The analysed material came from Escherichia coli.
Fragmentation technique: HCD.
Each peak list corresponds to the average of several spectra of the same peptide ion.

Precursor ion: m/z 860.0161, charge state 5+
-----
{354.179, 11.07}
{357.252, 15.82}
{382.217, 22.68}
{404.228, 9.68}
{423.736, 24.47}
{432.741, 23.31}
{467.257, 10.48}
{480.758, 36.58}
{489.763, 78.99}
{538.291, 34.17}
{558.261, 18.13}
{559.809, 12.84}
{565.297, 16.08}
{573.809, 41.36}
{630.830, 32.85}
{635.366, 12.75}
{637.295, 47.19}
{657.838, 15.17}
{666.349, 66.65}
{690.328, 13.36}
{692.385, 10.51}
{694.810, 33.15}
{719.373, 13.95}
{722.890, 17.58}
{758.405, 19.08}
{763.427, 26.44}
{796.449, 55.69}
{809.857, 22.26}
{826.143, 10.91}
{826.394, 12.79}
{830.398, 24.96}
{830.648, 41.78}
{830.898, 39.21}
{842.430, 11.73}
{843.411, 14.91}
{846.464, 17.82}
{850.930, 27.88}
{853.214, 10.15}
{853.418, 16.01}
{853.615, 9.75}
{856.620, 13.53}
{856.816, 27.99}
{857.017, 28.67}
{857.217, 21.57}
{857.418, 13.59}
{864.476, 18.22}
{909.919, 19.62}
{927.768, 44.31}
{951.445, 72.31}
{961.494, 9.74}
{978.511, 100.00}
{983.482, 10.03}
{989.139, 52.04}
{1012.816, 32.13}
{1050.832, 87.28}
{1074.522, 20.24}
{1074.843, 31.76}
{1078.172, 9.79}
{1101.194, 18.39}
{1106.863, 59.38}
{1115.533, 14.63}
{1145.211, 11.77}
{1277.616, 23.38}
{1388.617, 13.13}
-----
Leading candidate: HRDLLGATNPANALAGTLRADYADSLTEN[Deamidated]GTHGSDSVESAAR (confidence 90%)
Mods: deamidation on N29; Protein's organism: Escherichia coli; Stretches of unproven order: H1-L5, G16-D24, S25-L26, T27-E28, G30-T31, H32-D35, S36-E38, S39-R42
Matched peaks:
354.179  internal PANA
382.217  b7++
404.228  y4
423.736  b8-H2O++
432.741  b8++
467.257  internal PANAL
480.758  b9-H2O++
489.763  b9++
538.291  b10++
558.261  y11++
565.297  b11-NH3++
573.809  b11++
630.830  b12++
635.366  b5
637.295  y13++
657.838  b13-NH3++
666.349  b13++
692.385  b6
694.810  y14++
719.373  y7
722.890  b14++
758.405  b15++
763.427  b7
809.857  y16++
846.464  b8-H2O
856.620  prec-NH3^5
856.816  prec-NH3^5 isotope
857.017  prec-NH3^5 2nd isotope
857.217  prec-NH3^5 3rd isotope
864.476  b8
909.919  y18++
927.768  y27+++
951.445  y28+++
961.494  b9-NH3
978.511  b9
989.139  y29+++
1012.816  y30+++
1050.832  y31+++
1388.617  y14